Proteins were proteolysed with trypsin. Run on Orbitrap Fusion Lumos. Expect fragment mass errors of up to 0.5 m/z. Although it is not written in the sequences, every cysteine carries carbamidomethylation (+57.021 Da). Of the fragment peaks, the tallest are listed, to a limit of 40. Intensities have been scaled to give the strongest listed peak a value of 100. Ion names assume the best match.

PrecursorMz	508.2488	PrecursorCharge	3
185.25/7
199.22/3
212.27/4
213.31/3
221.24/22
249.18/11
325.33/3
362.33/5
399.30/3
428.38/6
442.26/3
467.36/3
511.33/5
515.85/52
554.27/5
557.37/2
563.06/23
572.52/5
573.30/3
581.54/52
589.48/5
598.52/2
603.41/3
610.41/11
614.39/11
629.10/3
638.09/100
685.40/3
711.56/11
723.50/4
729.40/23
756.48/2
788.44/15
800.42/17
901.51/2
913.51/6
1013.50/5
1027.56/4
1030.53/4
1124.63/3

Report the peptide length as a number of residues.
12 residues long.

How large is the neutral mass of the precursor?
A neutral mass of 1521.725 Da follows from (m/z − 1.00728) × 3.

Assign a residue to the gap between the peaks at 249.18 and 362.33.
Between the peaks lies a gap of 113.15, matching leucine or isoleucine (L/I), for which the residue mass is 113.08.

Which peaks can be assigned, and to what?
y4 589.48, y7^2 467.36, y8 1030.53, y8^2 515.85, y9^2 581.54, y10^2 638.09, y11^2 711.56, b2 249.18, b3 362.33, b10^2 610.41, y3-H2O 442.26, y8-NH3 1013.50, a2 221.24

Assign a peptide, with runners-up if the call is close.
TFIMPTQDERER
Est. probability: 0.99

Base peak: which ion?
What appears at m/z 638.09 is y10^2, namely the last 10 residues (IMPTQDERER), charge 2+.

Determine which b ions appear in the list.
b2, b3 and b10.